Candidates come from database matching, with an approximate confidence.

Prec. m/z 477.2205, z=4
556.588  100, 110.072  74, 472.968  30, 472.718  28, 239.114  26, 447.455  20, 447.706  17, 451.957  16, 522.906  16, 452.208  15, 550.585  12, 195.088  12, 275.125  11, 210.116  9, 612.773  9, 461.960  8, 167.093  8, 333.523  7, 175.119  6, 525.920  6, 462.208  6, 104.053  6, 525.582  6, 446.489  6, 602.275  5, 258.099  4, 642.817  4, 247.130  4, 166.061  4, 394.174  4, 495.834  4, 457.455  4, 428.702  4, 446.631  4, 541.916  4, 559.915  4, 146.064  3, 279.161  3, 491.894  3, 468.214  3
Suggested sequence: THTGERPYAC(cam)ANC(cam)GRR - 90%
Formula: C75H120N30O25S2
Theoretical neutral mass: 1904.8482 Da
Precursor error: +2.4 ppm
Backbone bonds with an ion: 5 of 15
Organism: Homo sapiens
Precursor neutral mass: 1904.853 Da
Fragment ions: {"y1": 175.119, "y10^2": 612.773, "y13^3": 522.906, "y14^3": 556.588, "y15^3": 602.275, "y15^4": 451.957, "b2": 239.114, "parent-H2O^4": 472.718, "parent-NH3^4": 472.968, "immonium H": 110.072, "y15^4 M+1": 452.208}

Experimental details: In terms of species, the sample is from Homo sapiens. Sample details: strain: U2OS; material: cells; method: Q Exactive HF; fraction: F5. Peptides were generated by digestion with trypsin. The technique used to fragment the peptides was HCD.